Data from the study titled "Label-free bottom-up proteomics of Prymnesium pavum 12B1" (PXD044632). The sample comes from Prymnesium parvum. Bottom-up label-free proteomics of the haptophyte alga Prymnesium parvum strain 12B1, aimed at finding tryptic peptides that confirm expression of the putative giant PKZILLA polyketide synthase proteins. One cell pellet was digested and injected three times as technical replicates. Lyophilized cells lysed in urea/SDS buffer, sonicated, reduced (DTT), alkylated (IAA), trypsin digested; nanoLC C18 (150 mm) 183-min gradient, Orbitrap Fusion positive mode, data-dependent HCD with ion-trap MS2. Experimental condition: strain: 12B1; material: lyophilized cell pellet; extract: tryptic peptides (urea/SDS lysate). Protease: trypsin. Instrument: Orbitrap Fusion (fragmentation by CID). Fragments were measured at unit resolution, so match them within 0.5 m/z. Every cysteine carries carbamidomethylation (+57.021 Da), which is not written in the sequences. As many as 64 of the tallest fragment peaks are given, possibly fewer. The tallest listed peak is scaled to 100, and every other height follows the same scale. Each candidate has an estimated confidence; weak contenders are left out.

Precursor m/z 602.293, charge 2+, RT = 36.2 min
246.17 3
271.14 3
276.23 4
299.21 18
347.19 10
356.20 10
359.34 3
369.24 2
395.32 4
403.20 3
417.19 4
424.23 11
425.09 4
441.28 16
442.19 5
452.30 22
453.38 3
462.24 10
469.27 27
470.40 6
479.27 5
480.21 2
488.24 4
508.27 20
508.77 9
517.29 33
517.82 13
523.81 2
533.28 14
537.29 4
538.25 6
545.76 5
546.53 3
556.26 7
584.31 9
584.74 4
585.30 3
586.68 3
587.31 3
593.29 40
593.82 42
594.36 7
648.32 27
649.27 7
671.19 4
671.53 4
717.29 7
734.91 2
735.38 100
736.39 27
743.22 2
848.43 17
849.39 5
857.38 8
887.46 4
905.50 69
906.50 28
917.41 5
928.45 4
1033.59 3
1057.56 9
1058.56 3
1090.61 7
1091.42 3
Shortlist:
  LGQGLSDADAEK (99%)
Intensity explained: 77%
Protein match: Ribulose-phosphate 3-epimerase (AB1Y20_018421, A0AB34JQN3)
Neutral mass: 1202.571 Da
Residues the ladder does not order: none
Annotation:
246.17 3 ?
271.14 3 a3
276.23 4 y2
299.21 18 b3
347.19 10 y3
356.20 10 b4
359.34 3 ?
369.24 2 ?
395.32 4 ?
403.20 3 ?
417.19 4 ?
424.23 11 ?
425.09 4 ?
441.28 16 a5
442.19 5 ?
452.30 22 b5-NH3
453.38 3 ?
462.24 10 y4
469.27 27 b5
470.40 6 b5 13C
479.27 5 ?
480.21 2 ?
488.24 4 ?
508.27 20 y10-H2O++
508.77 9 ?
517.29 33 y10++
517.82 13 ?
523.81 2 ?
533.28 14 y5
537.29 4 ?
538.25 6 b6-H2O
545.76 5 y11++
546.53 3 ?
556.26 7 b6
584.31 9 ?
584.74 4 ?
585.30 3 ?
586.68 3 ?
587.31 3 ?
593.29 40 parent-H2O++
593.82 42 ?
594.36 7 ?
648.32 27 y6
649.27 7 y6 13C
671.19 4 ?
671.53 4 ?
717.29 7 y7-H2O
734.91 2 ?
735.38 100 y7
736.39 27 y7 13C
743.22 2 ?
848.43 17 y8
849.39 5 y8 13C
857.38 8 b9
887.46 4 y9-H2O
905.50 69 y9
906.50 28 y9 13C
917.41 5 ?
928.45 4 b10
1033.59 3 y10
1057.56 9 b11
1058.56 3 b11 13C
1090.61 7 y11
1091.42 3 y11 13C